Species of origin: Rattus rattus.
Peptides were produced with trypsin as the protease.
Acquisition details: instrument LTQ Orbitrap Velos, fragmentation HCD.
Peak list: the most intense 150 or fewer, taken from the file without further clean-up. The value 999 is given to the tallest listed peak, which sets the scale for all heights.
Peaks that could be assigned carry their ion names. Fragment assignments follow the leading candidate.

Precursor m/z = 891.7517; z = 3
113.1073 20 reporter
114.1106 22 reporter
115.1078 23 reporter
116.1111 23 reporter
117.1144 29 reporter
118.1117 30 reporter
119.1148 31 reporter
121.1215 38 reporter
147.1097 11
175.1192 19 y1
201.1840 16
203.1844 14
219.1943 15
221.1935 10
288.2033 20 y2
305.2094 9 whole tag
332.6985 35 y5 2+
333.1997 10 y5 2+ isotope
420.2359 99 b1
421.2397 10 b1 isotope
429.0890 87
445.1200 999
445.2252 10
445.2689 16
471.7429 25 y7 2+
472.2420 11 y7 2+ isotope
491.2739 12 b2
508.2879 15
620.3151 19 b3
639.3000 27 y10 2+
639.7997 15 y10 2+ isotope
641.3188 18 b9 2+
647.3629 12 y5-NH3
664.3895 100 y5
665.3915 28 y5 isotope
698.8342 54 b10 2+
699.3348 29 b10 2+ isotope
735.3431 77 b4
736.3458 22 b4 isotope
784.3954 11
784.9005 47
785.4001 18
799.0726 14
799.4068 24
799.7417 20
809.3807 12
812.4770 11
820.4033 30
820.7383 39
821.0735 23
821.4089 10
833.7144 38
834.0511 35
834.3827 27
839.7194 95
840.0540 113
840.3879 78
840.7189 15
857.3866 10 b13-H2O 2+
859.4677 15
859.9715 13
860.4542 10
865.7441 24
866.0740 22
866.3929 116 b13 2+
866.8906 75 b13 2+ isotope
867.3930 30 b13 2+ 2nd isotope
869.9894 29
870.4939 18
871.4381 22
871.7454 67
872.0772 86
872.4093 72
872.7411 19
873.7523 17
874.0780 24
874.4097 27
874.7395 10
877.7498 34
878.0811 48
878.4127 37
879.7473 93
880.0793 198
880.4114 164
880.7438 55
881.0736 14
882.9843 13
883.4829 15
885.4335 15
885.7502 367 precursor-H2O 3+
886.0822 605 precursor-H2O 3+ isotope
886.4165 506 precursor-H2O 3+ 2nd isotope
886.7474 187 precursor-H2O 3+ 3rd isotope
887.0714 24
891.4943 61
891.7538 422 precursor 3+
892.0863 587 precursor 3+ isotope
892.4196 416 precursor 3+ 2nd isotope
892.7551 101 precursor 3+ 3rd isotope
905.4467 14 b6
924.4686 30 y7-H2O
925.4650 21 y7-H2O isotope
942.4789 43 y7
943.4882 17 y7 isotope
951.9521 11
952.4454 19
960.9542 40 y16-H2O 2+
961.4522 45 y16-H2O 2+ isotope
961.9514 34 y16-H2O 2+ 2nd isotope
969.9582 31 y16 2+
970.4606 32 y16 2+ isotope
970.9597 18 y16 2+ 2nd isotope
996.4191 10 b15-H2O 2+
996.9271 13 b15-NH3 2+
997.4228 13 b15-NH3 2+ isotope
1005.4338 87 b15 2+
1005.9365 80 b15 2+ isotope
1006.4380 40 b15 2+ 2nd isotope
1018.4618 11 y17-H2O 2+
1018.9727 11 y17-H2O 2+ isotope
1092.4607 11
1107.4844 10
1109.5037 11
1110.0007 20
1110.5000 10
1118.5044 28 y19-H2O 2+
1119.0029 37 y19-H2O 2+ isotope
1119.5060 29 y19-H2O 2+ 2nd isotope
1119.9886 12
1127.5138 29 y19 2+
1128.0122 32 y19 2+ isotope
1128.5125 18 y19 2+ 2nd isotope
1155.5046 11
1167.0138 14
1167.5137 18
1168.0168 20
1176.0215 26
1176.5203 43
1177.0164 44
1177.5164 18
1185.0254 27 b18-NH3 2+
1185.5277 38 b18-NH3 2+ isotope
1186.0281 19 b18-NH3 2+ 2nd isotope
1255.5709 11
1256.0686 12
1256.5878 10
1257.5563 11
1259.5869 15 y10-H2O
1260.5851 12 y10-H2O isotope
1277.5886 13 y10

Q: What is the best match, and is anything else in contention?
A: (itraq8)-DAEDAVYGRDGYDYDGYRLR (very high)

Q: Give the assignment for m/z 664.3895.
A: m/z 664.3895: y5, the last 5 residues (GYRLR), charge 1+.

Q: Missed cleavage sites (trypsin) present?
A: 2 missed: after R9 and R18.

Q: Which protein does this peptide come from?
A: Serine/arginine-rich splicing factor 1 (Srsf1, A0A8I6GMR8, Rattus norvegicus), residues 66 to 85.

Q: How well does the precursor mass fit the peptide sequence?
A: The mass error is -2.9 ppm, as the calculated m/z is 891.7543.